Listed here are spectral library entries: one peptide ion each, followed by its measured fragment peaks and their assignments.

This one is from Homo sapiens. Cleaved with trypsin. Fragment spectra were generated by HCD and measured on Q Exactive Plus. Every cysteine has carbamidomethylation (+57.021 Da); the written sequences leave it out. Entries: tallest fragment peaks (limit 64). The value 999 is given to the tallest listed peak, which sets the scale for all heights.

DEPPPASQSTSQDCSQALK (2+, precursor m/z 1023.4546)
901.42; 999 y17++ / 852.90; 529 y16++ / 1607.74; 154 y15 /
245.08; 112 b2 / 363.20; 99 internal PPPA / 706.35; 99 y6 /
1224.55; 96 y11 / 126.05; 93 / 147.11; 83 y1 /
804.37; 82 y15++ / 260.20; 75 y2 / 888.48; 74 /
771.83; 71 / 892.91; 70 y17-NH3++ / 1704.79; 68 y16 /
1036.48; 68 y9 / 331.23; 63 y3 / 1096.49; 62 /
439.18; 59 b4 / 1439.65; 58 y13 / 432.24; 56 /
129.10; 55 y1-H2O / 342.13; 53 b3 / 892.42; 52 y17-H2O++ /
195.11; 52 internal PP / 844.39; 50 y16-NH3++ / 217.08; 50 a2 /
100.16; 49 / 821.38; 48 y7 / 1705.76; 45 /
431.24; 44 / 130.09; 40 y1-NH3 / 1137.52; 39 y10 /
578.29; 39 internal PPPASQ / 1005.46; 37 / 1060.47; 37 /
1352.60; 34 y12 / 999.43; 32 / 450.24; 32 internal PPPAS /
167.12; 31 internal PP-CO / 100.21; 30 / 546.33; 29 y5 /
766.37; 27 / 266.15; 27 internal PPA / 216.10; 25 internal SQ /
248.16; 25 / 665.32; 24 / 1004.48; 23 /
100.15; 23 / 425.21; 22 / 725.35; 22 /
843.89; 22 y16-H2O++ / 175.12; 21 / 1249.56; 21 /
1542.64; 21 / 459.29; 21 y4 / 1510.67; 21 y14 /
723.33; 20 / 560.28; 20 / 335.21; 20 /
1334.60; 19 y12-H2O / 113.72; 19 / 1006.45; 18 /
359.20; 18
Confidence in the match: secure, 99%

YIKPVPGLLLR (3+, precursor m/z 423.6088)
363.83; 999 / 571.39; 635 y5 / 136.08; 569 immonium Y /
129.10; 548 / 175.12; 484 y1 / 120.08; 448 /
668.44; 379 y6 / 110.07; 373 / 401.29; 366 y3 /
482.27; 286 / 249.16; 271 a2 / 202.11; 255 /
288.20; 213 y2 / 169.13; 191 / 147.11; 181 /
334.73; 174 y6++ / 173.13; 166 / 143.12; 165 /
514.37; 162 y4 / 325.22; 146 internal KPV / 360.16; 133 /
199.18; 131 / 287.19; 131 / 640.35; 129 /
345.86; 129 / 677.40; 127 / 595.35; 120 /
601.37; 116 b5 / 123.12; 115 / 130.09; 112 /
297.23; 108 / 155.08; 108 / 159.09; 106 /
503.29; 105 / 271.18; 96 y2-NH3 / 381.84; 94 /
234.12; 94 / 171.11; 90 / 307.21; 89 /
320.68; 89 / 239.11; 88 / 864.56; 86 y8 /
197.13; 86 / 403.22; 79 / 561.27; 79 /
516.29; 79 / 159.07; 78 / 253.17; 77 /
193.14; 73 / 115.09; 72 / 268.17; 70 internal PGL /
185.16; 68 / 402.21; 67 / 515.37; 65 /
201.12; 65 / 227.18; 63 / 327.88; 60 /
233.16; 58 / 242.19; 58 / 269.86; 58 /
739.42; 55 / 560.27; 53 / 865.58; 51 /
119.05; 49
Confidence in the match: secure, 99%

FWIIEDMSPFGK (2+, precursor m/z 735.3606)
334.15; 999 b2 / 120.08; 876 immonium F / 448.25; 848 y4 /
175.09; 816 / 306.16; 641 a2 / 1023.48; 338 y9 /
1136.56; 243 y10 / 187.09; 234 / 910.40; 214 y8 /
535.29; 208 y5 / 204.13; 190 y2 / 177.10; 182 internal FG-CO /
666.33; 168 y6 / 781.35; 155 y7 / 159.09; 149 immonium W /
748.34; 146 / 633.31; 144 / 175.12; 125 /
129.10; 124 y1-H2O / 447.24; 117 b3 / 132.08; 101 /
272.18; 101 internal WI-CO / 173.13; 90 / 430.25; 87 y4-H2O /
351.20; 87 y3 / 130.06; 84 / 199.18; 73 internal II-CO /
491.24; 70 / 217.13; 69 internal PF-CO / 233.16; 64 /
201.12; 62 / 205.10; 62 internal FG / 562.27; 59 /
892.38; 58 y8-H2O / 227.18; 53 internal II / 147.09; 53 /
136.08; 52 / 110.07; 50 / 302.15; 48 /
606.33; 47 / 245.13; 46 internal PF / 262.12; 46 /
147.11; 45 y1 / 360.20; 42 / 358.16; 42 internal IED /
186.12; 41 y2-H2O / 517.28; 39 y5-H2O / 320.16; 37 /
847.41; 37 / 300.17; 36 internal WI / 635.31; 35 /
361.19; 35 / 718.36; 31 / 514.21; 30 /
171.11; 29 / 261.16; 29 / 158.09; 29 /
130.09; 29 y1-NH3 / 143.12; 27 / 614.75; 27 /
445.14; 27 / 104.05; 26 immonium M / 330.18; 26 /
465.11; 25
Confidence in the match: secure, 99%

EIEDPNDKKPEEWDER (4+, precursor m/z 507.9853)
197.13; 999 / 304.16; 706 y2 / 514.91; 453 y12+++ /
960.40; 437 y7 / 129.10; 355 / 129.07; 300 /
102.06; 233 a1 / 215.14; 231 a2 / 175.12; 161 y1 /
723.34; 131 y11++ / 734.31; 129 y5 / 605.27; 126 y4 /
327.13; 121 internal DPN / 225.12; 121 b2-H2O / 199.07; 118 /
620.28; 112 / 227.07; 110 internal ED-H2O / 212.10; 109 internal PN /
419.19; 102 y3 / 771.86; 92 y12++ / 590.26; 90 /
245.08; 81 internal ED / 234.14; 80 / 480.71; 77 y7++ /
181.06; 75 / 608.80; 73 y9++ / 159.09; 70 immonium W /
217.08; 61 internal ED-CO / 666.31; 61 y10++ / 863.35; 60 y6 /
226.12; 58 / 455.22; 57 internal PNDK / 583.32; 53 internal PNDKK /
244.13; 52 internal DK / 1088.50; 52 y8 / 167.08; 51 /
544.75; 51 y8++ / 227.10; 51 internal PE / 147.11; 48 /
115.09; 47 / 110.07; 44 / 469.73; 44 /
130.06; 43 / 257.20; 41 internal KK / 657.24; 40 /
199.11; 39 internal PE-CO / 130.09; 38 / 185.09; 37 /
714.82; 36 y11-NH3++ / 169.13; 35 / 184.11; 34 internal PN-CO /
553.26; 34 y13+++ / 243.13; 33 b2 / 370.69; 32 /
341.14; 31 / 611.78; 31 / 591.28; 31 /
733.31; 30 / 356.14; 30 internal PEE / 511.30; 27 /
639.30; 27 b11-H2O++ / 141.07; 27 / 136.08; 26 /
438.20; 26
Confidence in the match: secure, 99%

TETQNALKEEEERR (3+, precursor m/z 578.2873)
751.88; 999 y12++ / 203.10; 547 a2 / 637.33; 393 y10++ /
231.10; 341 b2 / 175.12; 310 y1 / 129.10; 290 /
701.36; 195 y11++ / 692.84; 180 y11-NH3++ / 743.37; 169 y12-NH3++ /
140.07; 166 / 136.08; 159 / 580.31; 157 y9++ /
110.07; 149 / 101.07; 144 immonium Q / 147.11; 137 /
185.09; 125 / 816.40; 124 y13++ / 488.25; 122 /
249.10; 121 / 102.06; 117 immonium E / 168.07; 116 /
267.11; 110 / 462.24; 108 / 628.81; 96 y10-NH3++ /
470.75; 96 / 715.38; 93 / 569.27; 91 /
331.22; 91 y2 / 888.49; 90 / 842.35; 88 /
544.79; 82 y8++ / 378.14; 79 / 157.13; 78 /
230.11; 77 internal TQ / 213.09; 77 b2-H2O / 807.40; 76 y13-H2O++ /
130.09; 74 / 226.12; 73 / 159.08; 67 /
742.87; 63 y12-H2O++ / 538.60; 62 / 568.79; 61 /
221.10; 57 / 572.28; 56 p-H2O+++ / 552.26; 56 /
166.11; 55 y2++ / 230.63; 52 y3++ / 258.14; 52 internal KE /
119.08; 50 / 759.45; 48 / 841.35; 48 /
112.09; 45 immonium R-NH3 / 532.27; 44 / 729.86; 43 /
830.36; 43 y6-NH3 / 501.92; 43 / 476.70; 43 /
187.07; 43 / 491.23; 42 / 513.28; 41 /
359.68; 40 y5++ / 589.29; 39 / 396.15; 39 /
415.19; 38 y6-H2O++
Confidence in the match: secure, 99%